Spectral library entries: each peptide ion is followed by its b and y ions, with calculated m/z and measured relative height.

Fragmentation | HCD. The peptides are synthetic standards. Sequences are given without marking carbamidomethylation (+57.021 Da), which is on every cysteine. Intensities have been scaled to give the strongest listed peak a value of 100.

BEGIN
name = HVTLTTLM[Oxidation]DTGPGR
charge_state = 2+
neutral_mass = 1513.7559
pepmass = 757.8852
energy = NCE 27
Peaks
237.1346,100 "b2"
329.1932,3 "y3"
338.1823,11 "b3"
386.2146,5 "y4"
451.2664,8 "b4"
487.2623,18 "y5"
552.3140,4 "b5"
602.2892,5 "y6"
653.3617,3 "b6"
766.4457,3 "b7"
862.4088,5 "y8"
963.4564,12 "y9"
1028.5081,7 "b9"
1064.5040,15 "y10"
1177.5881,11 "y11"
1278.6359,73 "y12"
1377.7042,10 "y13"
END

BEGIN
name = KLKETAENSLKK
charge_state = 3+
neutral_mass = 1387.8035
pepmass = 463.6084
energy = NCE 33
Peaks
147.1128,74 "y1"
238.1656,7 "y4 2+"
242.1863,59 "b2"
250.1656,2 "b4 2+"
275.2078,64 "y2"
295.1870,14 "y5 2+"
300.6894,4 "b5 2+"
336.2080,9 "b6 2+"
359.7083,8 "y6 2+"
370.2813,12 "b3"
388.2918,27 "y3"
395.2269,8 "y7 2+"
400.7292,9 "b7 2+"
445.7507,6 "y8 2+"
457.7507,6 "b8 2+"
475.3239,62 "y4"
499.3239,10 "b4"
501.2667,16 "b9 2+"
510.2720,7 "y9 2+"
557.8088,4 "b10 2+"
574.3195,59 "y10 2+"
589.3668,100 "y5"
600.3715,9 "b5"
621.8563,15 "b11 2+"
630.8615,48 "y11 2+"
671.4086,17 "b6"
718.4094,64 "y6"
789.4465,28 "y7"
800.4512,12 "b7"
890.4942,24 "y8"
914.4942,3 "b8"
1001.5262,17 "b9"
1019.5367,37 "y9"
1114.6102,9 "b10"
END

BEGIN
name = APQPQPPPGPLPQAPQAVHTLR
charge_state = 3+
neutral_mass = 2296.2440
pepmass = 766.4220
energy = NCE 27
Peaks
169.0972,18 "b2"
175.1190,31 "y1"
288.2030,12 "y2"
297.1557,65 "b3"
461.2669,56 "y8 2+"
496.7854,15 "y9 2+"
522.2671,24 "b5"
609.3411,100 "y11 2+"
619.3198,25 "b6"
839.9730,44 "y16 2+"
870.4468,50 "b9"
888.4994,26 "y17 2+"
921.5265,88 "y8"
992.5636,24 "y9"
1080.5836,56 "b11"
1217.6749,30 "y11"
1376.7321,14 "b14"
END

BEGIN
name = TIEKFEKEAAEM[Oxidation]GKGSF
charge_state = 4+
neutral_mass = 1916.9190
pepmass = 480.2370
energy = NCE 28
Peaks
166.0863,93 "y1"
215.1390,68 "b2"
253.1183,9 "y2"
310.1397,5 "y3"
321.6494,20 "y6 2+"
344.1816,6 "b3"
383.2047,4 "b10 3+"
386.1707,5 "y7 2+"
421.6893,3 "y8 2+"
426.2188,7 "b11 3+"
438.2347,7 "y4"
472.2766,3 "b4"
495.2562,100 "y5"
503.2662,4 "b8 2+"
525.5888,14 "y14 3+"
538.7848,7 "b9 2+"
555.9432,5 "b15 3+"
568.6030,39 "y15 3+"
574.3033,12 "b10 2+"
584.9539,35 "b16 3+"
606.2977,29 "y16 3+"
619.3450,4 "b5"
638.8246,22 "b11 2+"
642.2916,39 "y6"
650.2979,5 "y12 2+"
712.3423,4 "b12 2+"
723.8321,24 "y13 2+"
748.3876,13 "b6"
771.3342,6 "y7"
787.8796,4 "y14 2+"
804.9005,3 "b14 2+"
END

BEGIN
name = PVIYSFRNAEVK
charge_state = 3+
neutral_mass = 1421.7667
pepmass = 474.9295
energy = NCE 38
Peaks
147.1128,100 "y1"
197.1284,82 "b2"
246.1812,40 "y2"
310.2125,7 "b3"
475.7563,16 "y8 2+"
557.2880,23 "y9 2+"
613.8300,22 "y10 2+"
663.3643,17 "y11 2+"
863.4734,13 "y7"
863.4774,13 "b7"
950.5054,38 "y8"
1113.5687,43 "y9"
END

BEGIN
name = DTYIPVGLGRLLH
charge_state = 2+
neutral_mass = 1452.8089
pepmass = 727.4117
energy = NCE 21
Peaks
156.0768,22 "y1"
217.0819,2 "b2"
269.1608,3 "y2"
380.1452,57 "b3"
382.2449,1 "y3"
481.3007,48 "y9 2+"
493.2293,42 "b4"
537.8428,10 "y10 2+"
538.3460,4 "y4"
590.2820,2 "b5"
593.3350,1 "b11 2+"
595.3674,7 "y5"
619.3744,6 "y11 2+"
649.8770,1 "b12 2+"
669.8983,10 "y12 2+"
689.3505,3 "b6"
708.4515,2 "y6"
746.3719,1 "b7"
765.4730,8 "y7"
859.4560,3 "b8"
864.5414,2 "y8"
916.4775,1 "b9"
961.5942,100 "y9"
1074.6782,2 "y10"
1185.6626,2 "b11"
1298.7467,8 "b12"
END

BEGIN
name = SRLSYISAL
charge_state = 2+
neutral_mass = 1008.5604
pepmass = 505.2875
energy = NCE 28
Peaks
132.1019,74 "y1"
203.1390,57 "y2"
244.1404,2 "b2"
290.1711,19 "y3"
304.1635,1 "b5 2+"
357.2245,1 "b3"
360.7056,3 "b6 2+"
403.2551,2 "y4"
404.2216,10 "b7 2+"
439.7402,3 "b8 2+"
444.2565,6 "b4"
607.3198,57 "b5"
720.4039,83 "b6"
807.4359,94 "b7"
878.4730,100 "b8"
END

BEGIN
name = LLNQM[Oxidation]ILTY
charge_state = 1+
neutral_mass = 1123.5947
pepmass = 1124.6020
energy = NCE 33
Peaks
182.0812,4 "y1"
227.1754,35 "b2"
341.2183,30 "b3"
469.2769,40 "b4"
616.3123,100 "b5"
729.3964,26 "b6"
END

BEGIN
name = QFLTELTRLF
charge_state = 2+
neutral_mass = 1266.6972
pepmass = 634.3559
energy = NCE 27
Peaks
166.0863,45 "y1"
276.1343,32 "b2"
279.1703,10 "y2"
389.2183,18 "b3"
536.3191,30 "y4"
649.4032,49 "y5"
778.4457,48 "y6"
879.4935,100 "y7"
992.5775,70 "y8"
1102.6255,10 "b9"
END